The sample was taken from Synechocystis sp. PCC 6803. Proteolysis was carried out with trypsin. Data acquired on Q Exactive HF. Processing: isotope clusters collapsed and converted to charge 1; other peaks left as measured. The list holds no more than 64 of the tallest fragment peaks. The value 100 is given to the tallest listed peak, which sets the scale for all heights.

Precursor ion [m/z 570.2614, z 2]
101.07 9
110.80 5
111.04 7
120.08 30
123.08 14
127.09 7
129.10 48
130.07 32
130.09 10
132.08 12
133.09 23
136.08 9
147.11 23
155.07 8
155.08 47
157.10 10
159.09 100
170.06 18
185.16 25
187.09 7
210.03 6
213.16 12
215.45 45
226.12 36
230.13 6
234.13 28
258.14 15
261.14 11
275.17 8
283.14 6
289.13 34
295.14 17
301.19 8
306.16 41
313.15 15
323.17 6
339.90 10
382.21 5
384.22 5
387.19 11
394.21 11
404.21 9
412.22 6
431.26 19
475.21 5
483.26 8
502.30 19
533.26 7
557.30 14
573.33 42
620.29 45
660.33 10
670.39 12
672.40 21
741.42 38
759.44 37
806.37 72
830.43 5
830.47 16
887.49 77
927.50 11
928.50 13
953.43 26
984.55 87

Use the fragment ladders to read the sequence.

Precursor (2+) at m/z 570.2614: neutral mass 1138.508 Da.

y series, C-terminal end first, starting from the mass of water plus a proton (19.018):
y1 147.11: +128.09 = K
y3 404.21: +257.10 = possibly A + W, or E + Q (order not shown)
y4 533.26: +129.05 = E
y5 620.29: +87.03 = S
y6 806.37: +186.08 = W
y7 953.43: +147.06 = F
How far from the last y ion to MH+? 186.09 = W

Partial sequence: WFWSE[257.10 Da]K.

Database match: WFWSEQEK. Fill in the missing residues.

The gap of 257.10 is QE, calculated 257.101.
Whole peptide: calculated 1138.508 Da, measured 1138.508.

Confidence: 0.99
Assignments:
- 101.07: imm Q
- 120.08: imm F
- 129.10: y1-18
- 130.09: y1-17
- 147.11: y1
- 159.09: imm W
- 258.14: y2-18
- 306.16: a2
- 387.19: y3-17
- 404.21: y3
- 533.26: y4
- 620.29: y5
- 806.37: y6
- 953.43: y7